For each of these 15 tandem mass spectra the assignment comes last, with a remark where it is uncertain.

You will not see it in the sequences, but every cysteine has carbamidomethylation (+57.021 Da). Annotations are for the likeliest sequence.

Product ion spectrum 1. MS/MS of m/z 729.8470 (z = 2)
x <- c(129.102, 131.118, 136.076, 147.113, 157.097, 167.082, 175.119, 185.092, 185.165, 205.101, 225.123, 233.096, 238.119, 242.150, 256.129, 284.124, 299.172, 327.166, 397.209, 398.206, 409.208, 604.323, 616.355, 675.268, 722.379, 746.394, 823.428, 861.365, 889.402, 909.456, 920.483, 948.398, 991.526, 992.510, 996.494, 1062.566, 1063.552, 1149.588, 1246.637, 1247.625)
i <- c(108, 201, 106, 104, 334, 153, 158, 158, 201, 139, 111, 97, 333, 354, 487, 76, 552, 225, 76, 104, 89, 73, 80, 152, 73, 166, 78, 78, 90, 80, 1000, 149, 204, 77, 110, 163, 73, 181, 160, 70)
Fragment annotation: 175.119: y1+ | 604.323: y5+ | 746.394: y7+ | 909.456: y8+ | 996.494: y9+ | 233.096: b2+ | 205.101: a2+ | 136.076: immonium Y
Possible peptides: {"TMETSYAALANMR": 0.90}
Modifications: none
Intensity explained: 13%
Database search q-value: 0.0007
Order not shown by the fragments: T1-M2, E3-T4, L9-M12

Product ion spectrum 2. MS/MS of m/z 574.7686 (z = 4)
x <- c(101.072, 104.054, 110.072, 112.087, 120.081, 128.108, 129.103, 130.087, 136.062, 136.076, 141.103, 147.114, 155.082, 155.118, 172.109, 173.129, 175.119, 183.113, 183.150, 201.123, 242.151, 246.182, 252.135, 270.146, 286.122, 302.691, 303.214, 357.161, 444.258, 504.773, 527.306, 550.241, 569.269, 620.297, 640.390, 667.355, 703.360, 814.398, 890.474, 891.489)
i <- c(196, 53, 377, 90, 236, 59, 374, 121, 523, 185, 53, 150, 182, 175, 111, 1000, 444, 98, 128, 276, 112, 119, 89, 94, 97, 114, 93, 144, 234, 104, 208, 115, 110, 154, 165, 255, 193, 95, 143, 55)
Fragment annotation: 147.114: y1+ | 246.182: y2+ | 173.129: y3++ | 703.360: y7+ | 129.103: y1-H2O+ | 130.087: y1-NH3+ | 814.398: y8-NH3+ | 569.269: b5-H3PO4+ | 286.122: internal-PGM | 357.161: internal-PGMA | 101.072: immonium Q | 104.054: immonium M | 112.087: immonium R-NH3
Possible peptides: {"RES[+79.9663]VDGGSKPGMALQGDEGVVK": 0.50, "RESVDGGS[+79.9663]KPGMALQGDEGVVK": 0.10}
Positional isomers that this scan does not fully resolve.

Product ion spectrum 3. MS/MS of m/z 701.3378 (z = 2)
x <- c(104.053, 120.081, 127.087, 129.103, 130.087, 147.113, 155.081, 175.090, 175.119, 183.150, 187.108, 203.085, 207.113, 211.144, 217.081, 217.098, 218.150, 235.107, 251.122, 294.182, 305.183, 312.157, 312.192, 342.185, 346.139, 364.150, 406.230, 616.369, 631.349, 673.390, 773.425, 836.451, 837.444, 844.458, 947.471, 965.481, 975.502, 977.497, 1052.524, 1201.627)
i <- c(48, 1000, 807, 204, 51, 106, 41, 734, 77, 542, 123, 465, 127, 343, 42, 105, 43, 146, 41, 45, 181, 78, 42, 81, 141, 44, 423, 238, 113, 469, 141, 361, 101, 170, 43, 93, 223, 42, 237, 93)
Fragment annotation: 147.113: y1+ | 218.150: y2+ | 305.183: y3+ | 406.230: y4+ | 616.369: y6+ | 673.390: y7+ | 836.451: y8+ | 1052.524: y10+ | 203.085: b2+ | 129.103: y1-H2O+ | 130.087: y1-NH3+ | 175.090: a2+ | 127.087: internal-GP-CO | 155.081: internal-GP | 183.150: internal-PI-CO | 207.113: internal-FS-CO | 211.144: internal-PI | 217.081: internal-SE | 217.098: internal-FS-H2O | 235.107: internal-FS | 294.182: internal-PIT-H2O | 312.192: internal-PIT | 346.139: internal-FSE-H2O | 364.150: internal-FSE | 104.053: immonium M | 120.081: immonium F
Possible peptides: {"AMFSEYGPITSAK": 0.99}
Modifications: none
Intensity explained: 83%
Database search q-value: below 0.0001
Order not shown by the fragments: A1-M2, S4-E5, P8-I9

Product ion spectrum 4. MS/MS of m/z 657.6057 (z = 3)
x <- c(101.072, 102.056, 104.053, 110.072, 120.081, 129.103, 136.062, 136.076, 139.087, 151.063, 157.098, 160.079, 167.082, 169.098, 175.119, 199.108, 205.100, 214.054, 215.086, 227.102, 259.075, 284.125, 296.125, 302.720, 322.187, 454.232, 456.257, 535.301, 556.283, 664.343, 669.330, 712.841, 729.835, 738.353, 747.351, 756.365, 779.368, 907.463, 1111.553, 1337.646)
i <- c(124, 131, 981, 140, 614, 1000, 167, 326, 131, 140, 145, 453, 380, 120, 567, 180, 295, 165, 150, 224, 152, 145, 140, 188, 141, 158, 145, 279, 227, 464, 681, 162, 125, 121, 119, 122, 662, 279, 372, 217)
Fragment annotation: 175.119: y1+ | 322.187: y2+ | 535.301: y4+ | 664.343: y5+ | 779.368: y6+ | 907.463: y7+ | 454.232: y7++ | 1111.553: y9+ | 556.283: y9++ | 1337.646: y11+ | 669.330: y11++ | 712.841: y12++ | 756.365: y13++ | 747.351: y13-H2O++ | 215.086: b2-H3PO4+ | 199.108: internal-PE-CO | 227.102: internal-PE | 284.125: internal-PEG | 102.056: immonium E | 104.053: immonium M | 120.081: immonium F
Possible peptides: {"MT[+79.9663]M[+15.9949]SSPEGFKDENVFR": 0.55, "MTM[+15.9949]S[+79.9663]SPEGFKDENVFR": 0.25, "M[+15.9949]T[+79.9663]MSSPEGFKDENVFR": 0.10, "MTM[+15.9949]SS[+79.9663]PEGFKDENVFR": 0.10}
Positional isomers that this scan does not fully resolve.

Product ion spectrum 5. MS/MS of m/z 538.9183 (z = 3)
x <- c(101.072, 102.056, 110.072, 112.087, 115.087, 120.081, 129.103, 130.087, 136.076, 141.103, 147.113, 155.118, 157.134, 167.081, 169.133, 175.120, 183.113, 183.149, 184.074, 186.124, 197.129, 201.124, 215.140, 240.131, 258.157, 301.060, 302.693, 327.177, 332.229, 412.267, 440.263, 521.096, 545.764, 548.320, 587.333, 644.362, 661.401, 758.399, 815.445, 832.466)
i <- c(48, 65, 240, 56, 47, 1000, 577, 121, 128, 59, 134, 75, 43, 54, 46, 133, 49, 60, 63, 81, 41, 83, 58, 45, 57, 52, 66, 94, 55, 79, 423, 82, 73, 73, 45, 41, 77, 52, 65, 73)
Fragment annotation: 147.113: y1+ | 332.229: y3+ | 258.157: b2+ | 129.103: y1-H2O+ | 130.087: y1-NH3+ | 548.320: y5-H3PO4+ | 661.401: y6-H3PO4+ | 832.466: y8-H3PO4+ | 327.177: b3-H3PO4+ | 440.263: b4-H3PO4+ | 587.333: b5-H3PO4+ | 644.362: b6-H3PO4+ | 758.399: b7-H3PO4+ | 186.124: internal-GK | 112.087: immonium R-NH3 | 120.081: immonium F
Possible peptides: {"RTS[+79.9663]LFGNLS[+79.9663]FGKK": 0.95}
Modifications: phosphorylation on S3 and phosphorylation on S9
Intensity explained: 63%
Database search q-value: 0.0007
Order not shown by the fragments: R1-T2, S3-F10, G11-K12

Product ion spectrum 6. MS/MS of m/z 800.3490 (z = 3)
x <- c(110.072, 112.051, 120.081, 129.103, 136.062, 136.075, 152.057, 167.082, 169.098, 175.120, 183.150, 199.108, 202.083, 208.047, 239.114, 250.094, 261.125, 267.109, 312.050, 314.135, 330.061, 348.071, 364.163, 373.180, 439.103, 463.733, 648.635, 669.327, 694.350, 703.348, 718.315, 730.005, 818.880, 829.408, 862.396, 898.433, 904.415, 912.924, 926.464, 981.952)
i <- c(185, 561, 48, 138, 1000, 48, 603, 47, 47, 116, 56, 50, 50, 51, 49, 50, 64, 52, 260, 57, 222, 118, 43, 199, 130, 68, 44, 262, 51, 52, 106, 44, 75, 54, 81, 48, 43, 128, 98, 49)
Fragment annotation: 175.120: y1+ | 898.433: y7+ | 718.315: y11++ | 669.327: y11-H3PO4++ | 818.880: y14-H3PO4++ | 862.396: y15-H3PO4++ | 912.924: y16-H3PO4++ | 183.150: a2+ | 364.163: internal-PEH | 110.072: immonium H | 136.075: immonium Y
Possible peptides: {"LPEHTSPSDVRDS[+79.9663]YTTEQTR": 0.70, "LPEHTSPSDVRDSYT[+79.9663]TEQTR": 0.05, "LPEHTSPSDVRDSYTT[+79.9663]EQTR": 0.05}
Positional isomers that this scan does not fully resolve.

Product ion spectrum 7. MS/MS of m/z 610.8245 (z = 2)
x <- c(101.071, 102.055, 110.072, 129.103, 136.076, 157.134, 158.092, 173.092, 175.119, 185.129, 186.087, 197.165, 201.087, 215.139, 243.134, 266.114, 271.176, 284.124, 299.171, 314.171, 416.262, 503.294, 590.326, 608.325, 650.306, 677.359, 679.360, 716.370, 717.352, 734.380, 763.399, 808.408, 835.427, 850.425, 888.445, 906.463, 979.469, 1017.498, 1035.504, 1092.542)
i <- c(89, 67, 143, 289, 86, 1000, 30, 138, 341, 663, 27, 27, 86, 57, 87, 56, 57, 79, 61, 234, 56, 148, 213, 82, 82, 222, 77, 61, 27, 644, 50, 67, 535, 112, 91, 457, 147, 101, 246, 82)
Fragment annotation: 175.119: y1+ | 650.306: y6+ | 763.399: y7+ | 850.425: y8+ | 979.469: y9+ | 1092.542: y10+ | 158.092: y1-NH3+ | 102.055: immonium E
Possible peptides: {"KLESLSSEATR": 0.90}
Modifications: none
Intensity explained: 13%
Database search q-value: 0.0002
Order not shown by the fragments: S6-T10
Likely interfering peptide: ALEATGSSSGAIR (2+), giving 185.129: b2+ | 314.171: b3+ | 416.262: y4+ | 503.294: y5+ | 590.326: y6+ | 677.359: y7+ | 734.380: y8+ | 835.427: y9+ | 906.463: y10+ | 1035.504: y11+

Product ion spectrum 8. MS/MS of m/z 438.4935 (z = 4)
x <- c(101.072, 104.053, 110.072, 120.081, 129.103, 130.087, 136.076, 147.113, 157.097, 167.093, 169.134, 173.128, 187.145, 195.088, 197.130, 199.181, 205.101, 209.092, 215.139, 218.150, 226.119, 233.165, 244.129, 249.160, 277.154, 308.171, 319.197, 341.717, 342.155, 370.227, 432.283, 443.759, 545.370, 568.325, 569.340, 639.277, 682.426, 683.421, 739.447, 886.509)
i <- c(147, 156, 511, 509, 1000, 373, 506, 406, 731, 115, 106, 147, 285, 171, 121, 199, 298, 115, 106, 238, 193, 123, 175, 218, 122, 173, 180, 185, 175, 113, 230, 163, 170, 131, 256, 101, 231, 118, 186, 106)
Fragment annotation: 147.113: y1+ | 218.150: y2+ | 319.197: y3+ | 432.283: y4+ | 545.370: y5+ | 682.426: y6+ | 341.717: y6++ | 739.447: y7+ | 370.227: y7++ | 886.509: y8+ | 443.759: y8++ | 639.277: b5+ | 129.103: y1-H2O+ | 130.087: y1-NH3+ | 205.101: a2+ | 167.093: internal-GH-CO | 187.145: internal-LT-CO | 195.088: internal-GH | 197.130: internal-LT-H2O | 215.139: internal-LT | 244.129: internal-DK | 249.160: internal-YL-CO | 277.154: internal-YL | 308.171: internal-GHI | 342.155: internal-FGH | 104.053: immonium M | 110.072: immonium H | 120.081: immonium F | 136.076: immonium Y
Possible peptides: {"TMDKYLLFGHILTAK": 0.99}
Modifications: none
Intensity explained: 76%
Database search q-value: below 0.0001
Order not shown by the fragments: T1-Y5

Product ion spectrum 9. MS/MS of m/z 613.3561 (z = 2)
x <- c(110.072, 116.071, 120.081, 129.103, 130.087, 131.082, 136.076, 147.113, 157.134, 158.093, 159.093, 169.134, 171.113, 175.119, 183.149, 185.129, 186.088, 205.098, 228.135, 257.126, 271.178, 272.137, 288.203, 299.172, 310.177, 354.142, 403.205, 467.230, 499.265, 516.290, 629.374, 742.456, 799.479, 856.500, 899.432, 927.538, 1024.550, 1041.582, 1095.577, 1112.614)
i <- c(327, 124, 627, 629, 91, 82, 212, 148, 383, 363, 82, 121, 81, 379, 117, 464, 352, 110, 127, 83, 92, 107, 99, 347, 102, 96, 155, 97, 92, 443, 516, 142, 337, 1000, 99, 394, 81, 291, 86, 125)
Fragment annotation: 175.119: y1+ | 403.205: y3+ | 516.290: y4+ | 629.374: y5+ | 742.456: y6+ | 799.479: y7+ | 856.500: y8+ | 927.538: y9+ | 1041.582: y10+ | 1112.614: y11+ | 185.129: b2+ | 299.172: b3+ | 158.093: y1-NH3+ | 272.137: y2-NH3+ | 499.265: y4-NH3+ | 1024.550: y10-NH3+ | 467.230: b6-NH3+ | 157.134: a2+ | 271.178: a3+ | 171.113: internal-GL | 186.088: internal-AN | 228.135: internal-LN | 257.126: internal-ANA
Possible peptides: {"IANAGGLILNNR": 0.99}
Modifications: none
Intensity explained: 67%
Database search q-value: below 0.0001
Order not shown by the fragments: none

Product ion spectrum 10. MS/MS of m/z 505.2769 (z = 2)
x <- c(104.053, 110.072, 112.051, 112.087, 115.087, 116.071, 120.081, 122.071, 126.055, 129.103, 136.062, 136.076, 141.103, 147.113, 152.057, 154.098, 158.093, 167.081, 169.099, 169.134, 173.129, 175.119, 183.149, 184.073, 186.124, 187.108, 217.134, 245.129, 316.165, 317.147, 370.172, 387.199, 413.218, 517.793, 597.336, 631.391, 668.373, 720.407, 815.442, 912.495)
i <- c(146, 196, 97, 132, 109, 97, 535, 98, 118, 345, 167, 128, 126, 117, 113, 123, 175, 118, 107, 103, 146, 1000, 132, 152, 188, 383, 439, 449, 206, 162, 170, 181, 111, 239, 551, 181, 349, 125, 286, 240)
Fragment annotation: 175.119: y1+ | 597.336: y5+ | 316.165: b3+ | 413.218: b4+ | 158.093: y1-NH3+ | 104.053: immonium M | 112.087: immonium R-NH3
Possible peptides: {"MAIPPPDLR": 0.85}
Modifications: none
Intensity explained: 26%
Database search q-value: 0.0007
Order not shown by the fragments: M1-I3, P5-L8

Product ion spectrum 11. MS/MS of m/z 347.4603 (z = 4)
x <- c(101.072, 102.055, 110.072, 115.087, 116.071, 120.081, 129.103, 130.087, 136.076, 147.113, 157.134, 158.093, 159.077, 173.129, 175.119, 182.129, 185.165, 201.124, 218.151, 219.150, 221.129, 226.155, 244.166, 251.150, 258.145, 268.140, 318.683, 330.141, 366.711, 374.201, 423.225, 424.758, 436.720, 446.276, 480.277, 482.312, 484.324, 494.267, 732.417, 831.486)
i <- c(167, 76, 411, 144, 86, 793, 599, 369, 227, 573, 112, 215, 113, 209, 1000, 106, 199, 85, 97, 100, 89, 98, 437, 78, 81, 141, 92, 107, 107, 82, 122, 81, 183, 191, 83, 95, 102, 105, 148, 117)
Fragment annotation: 147.113: y1+ | 244.166: y2+ | 732.417: b6+ | 366.711: b6++ | 831.486: b7+ | 480.277: b8++ | 129.103: y1-H2O+ | 130.087: y1-NH3+ | 226.155: y2-H2O+ | 185.165: a2+ | 101.072: immonium Q | 102.055: immonium E | 110.072: immonium H
Possible peptides: {"VLHRPEVQALPK": 0.90}
Modifications: none
Intensity explained: 41%
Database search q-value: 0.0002
Order not shown by the fragments: V1-E6, A9-L10

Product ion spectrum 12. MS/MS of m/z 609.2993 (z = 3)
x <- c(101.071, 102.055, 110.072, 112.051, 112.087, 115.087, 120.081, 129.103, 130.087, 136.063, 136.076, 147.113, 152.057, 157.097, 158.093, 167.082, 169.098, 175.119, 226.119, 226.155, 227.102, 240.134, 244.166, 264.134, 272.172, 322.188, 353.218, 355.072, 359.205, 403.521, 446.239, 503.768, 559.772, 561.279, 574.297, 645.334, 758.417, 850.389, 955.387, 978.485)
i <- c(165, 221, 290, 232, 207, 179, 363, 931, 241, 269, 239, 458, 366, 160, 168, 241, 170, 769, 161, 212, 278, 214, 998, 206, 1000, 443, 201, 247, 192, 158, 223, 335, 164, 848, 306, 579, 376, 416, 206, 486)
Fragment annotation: 175.119: y1+ | 359.205: y3+ | 446.239: y4+ | 574.297: y5+ | 645.334: y6+ | 758.417: y7+ | 955.387: b9+ | 158.093: y1-NH3+ | 101.071: immonium Q | 102.055: immonium E | 112.087: immonium R-NH3
Possible peptides: {"GRSS[+79.9663]VATSEIIAQSPSR": 0.35, "GRS[+79.9663]SVATSEIIAQSPSR": 0.25, "GRSSVAT[+79.9663]SEIIAQSPSR": 0.20, "GRSSVATS[+79.9663]EIIAQSPSR": 0.10}
Positional isomers that this scan does not fully resolve.

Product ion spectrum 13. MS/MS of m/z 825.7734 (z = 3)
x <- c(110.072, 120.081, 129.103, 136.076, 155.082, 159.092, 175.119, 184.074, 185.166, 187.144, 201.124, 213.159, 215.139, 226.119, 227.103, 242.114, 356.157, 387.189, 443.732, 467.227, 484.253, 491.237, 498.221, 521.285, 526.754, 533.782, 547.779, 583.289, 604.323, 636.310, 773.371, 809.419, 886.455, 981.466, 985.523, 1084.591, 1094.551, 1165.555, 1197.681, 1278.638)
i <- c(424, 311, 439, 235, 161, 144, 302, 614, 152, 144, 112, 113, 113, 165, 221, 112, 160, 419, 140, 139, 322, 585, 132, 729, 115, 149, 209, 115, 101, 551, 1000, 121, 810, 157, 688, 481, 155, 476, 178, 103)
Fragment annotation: 175.119: y1+ | 521.285: y4+ | 636.310: y5+ | 773.371: y6+ | 387.189: y6++ | 886.455: y7+ | 443.732: y7++ | 985.523: y8+ | 1084.591: y9+ | 1197.681: y10+ | 1165.555: b12+ | 1278.638: b13+ | 155.082: internal-PG | 185.166: internal-LV-CO | 213.159: internal-LV | 226.119: internal-APG | 227.103: internal-PE | 242.114: internal-PGS | 356.157: internal-PGSN | 484.253: internal-PGSNK | 498.221: internal-PEVGD | 110.072: immonium H | 120.081: immonium F
Possible peptides: {"[+42.0106]-AAPGSNKPEVGDILVVIHDFQAR": 0.90}
Modifications: acetylation on the N-terminus
Intensity explained: 69%
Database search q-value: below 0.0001
Order not shown by the fragments: A1-D12, F20-A22

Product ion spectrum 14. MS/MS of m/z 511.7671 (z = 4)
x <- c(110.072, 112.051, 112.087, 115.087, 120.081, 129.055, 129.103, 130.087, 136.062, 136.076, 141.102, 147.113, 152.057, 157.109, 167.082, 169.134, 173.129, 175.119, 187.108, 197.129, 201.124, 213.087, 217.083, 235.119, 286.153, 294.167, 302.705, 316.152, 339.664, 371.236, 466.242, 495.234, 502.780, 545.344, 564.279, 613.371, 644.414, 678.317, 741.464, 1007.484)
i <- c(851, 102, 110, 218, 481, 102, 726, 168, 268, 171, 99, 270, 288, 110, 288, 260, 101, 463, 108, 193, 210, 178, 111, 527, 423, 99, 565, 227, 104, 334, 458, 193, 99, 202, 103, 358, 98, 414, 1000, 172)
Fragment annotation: 147.113: y1+ | 545.344: y4+ | 644.414: y5+ | 741.464: y6+ | 371.236: y6++ | 286.153: b2+ | 129.103: y1-H2O+ | 130.087: y1-NH3+ | 466.242: b4-H3PO4+ | 678.317: b6-H3PO4+ | 339.664: b6-H3PO4++ | 1007.484: b9-H3PO4+ | 316.152: internal-TDV | 112.087: immonium R-NH3
Possible peptides: {"REPT[+79.9663]PDLTDVVPVIERK": 0.98}
Modifications: phosphorylation on T4
Intensity explained: 42%
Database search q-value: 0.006
Order not shown by the fragments: R1-E2, P3-V11, I14-R16

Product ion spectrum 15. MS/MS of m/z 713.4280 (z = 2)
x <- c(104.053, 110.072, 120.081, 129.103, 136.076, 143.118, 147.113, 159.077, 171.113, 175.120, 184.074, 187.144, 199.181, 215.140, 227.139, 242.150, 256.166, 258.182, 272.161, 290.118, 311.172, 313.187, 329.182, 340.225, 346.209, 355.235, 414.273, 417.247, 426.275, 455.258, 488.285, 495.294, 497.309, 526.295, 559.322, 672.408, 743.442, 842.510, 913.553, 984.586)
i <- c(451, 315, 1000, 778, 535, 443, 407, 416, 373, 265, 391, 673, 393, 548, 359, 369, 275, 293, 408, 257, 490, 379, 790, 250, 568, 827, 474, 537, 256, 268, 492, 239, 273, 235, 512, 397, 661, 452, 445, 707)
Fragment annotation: 147.113: y1+ | 346.209: y4+ | 417.247: y5+ | 488.285: y6+ | 559.322: y7+ | 672.408: y8+ | 743.442: y9+ | 842.510: y10+ | 913.553: y11+ | 984.586: y12+ | 159.077: b2+ | 272.161: b3+ | 329.182: b4+ | 129.103: y1-H2O+ | 311.172: b4-H2O+ | 495.294: b6-H2O+ | 143.118: internal-GL-CO | 171.113: internal-GL | 242.150: internal-GIA | 256.166: internal-IAA | 313.187: internal-GIAA | 355.235: internal-LGIA
Possible peptides: {"TGLGIAAVALAAAGAAK": 0.99}
Modifications: none
Intensity explained: 60%
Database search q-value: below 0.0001
Order not shown by the fragments: T1-G2, G14-A16

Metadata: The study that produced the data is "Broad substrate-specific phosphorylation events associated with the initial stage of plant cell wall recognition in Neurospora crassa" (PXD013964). The biological material was derived from Neurospora crassa. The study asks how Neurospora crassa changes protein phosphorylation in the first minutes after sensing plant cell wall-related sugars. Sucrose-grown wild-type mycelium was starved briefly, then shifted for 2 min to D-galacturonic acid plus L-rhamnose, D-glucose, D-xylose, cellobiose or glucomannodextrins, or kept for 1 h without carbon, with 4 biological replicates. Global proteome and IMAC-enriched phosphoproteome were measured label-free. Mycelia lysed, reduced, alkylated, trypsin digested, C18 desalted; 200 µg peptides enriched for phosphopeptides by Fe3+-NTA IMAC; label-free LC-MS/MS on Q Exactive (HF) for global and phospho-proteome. The proteins underwent trypsin digestion.